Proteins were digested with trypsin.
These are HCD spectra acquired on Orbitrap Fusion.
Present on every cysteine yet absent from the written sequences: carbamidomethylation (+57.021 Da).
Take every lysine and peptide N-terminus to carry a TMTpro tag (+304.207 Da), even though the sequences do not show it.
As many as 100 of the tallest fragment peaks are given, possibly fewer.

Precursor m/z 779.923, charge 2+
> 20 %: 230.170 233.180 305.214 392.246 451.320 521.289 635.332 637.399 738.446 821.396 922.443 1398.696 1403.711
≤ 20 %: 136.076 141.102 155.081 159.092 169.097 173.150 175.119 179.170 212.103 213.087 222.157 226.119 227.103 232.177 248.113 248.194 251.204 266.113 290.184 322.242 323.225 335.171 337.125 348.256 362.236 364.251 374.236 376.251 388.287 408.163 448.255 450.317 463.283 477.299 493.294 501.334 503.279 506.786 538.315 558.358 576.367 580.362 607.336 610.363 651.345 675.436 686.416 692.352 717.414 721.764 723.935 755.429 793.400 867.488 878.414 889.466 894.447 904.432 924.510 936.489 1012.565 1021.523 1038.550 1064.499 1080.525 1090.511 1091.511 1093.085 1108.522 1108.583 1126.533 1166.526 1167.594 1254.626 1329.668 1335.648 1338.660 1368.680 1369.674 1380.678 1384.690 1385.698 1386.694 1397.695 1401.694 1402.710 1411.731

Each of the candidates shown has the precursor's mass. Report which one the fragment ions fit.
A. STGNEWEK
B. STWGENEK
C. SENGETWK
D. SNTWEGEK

C, i.e. SENGETWK. Count the b and y ions that match: 7 for A, 6 for B, 14 for C and 7 for D.

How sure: 99%
Peaks accounted for:
y1 451.320
y2 637.399
y3 738.446
y4 867.488
y5 924.510
y6 1038.550
y7 1167.594
b1 392.246
b2 521.289
b3 635.332
b4 692.352
b5 821.396
b6 922.443
b7 1108.522
y6-NH3 1021.523
b2-H2O 503.279
b6-H2O 904.432
b7-H2O 1090.511
a1 364.251
a2 493.294
a3 607.336
a5 793.400
a6 894.447
a7 1080.525
imm W 159.092
intact tag 305.214
b7-H2O iso1 1091.511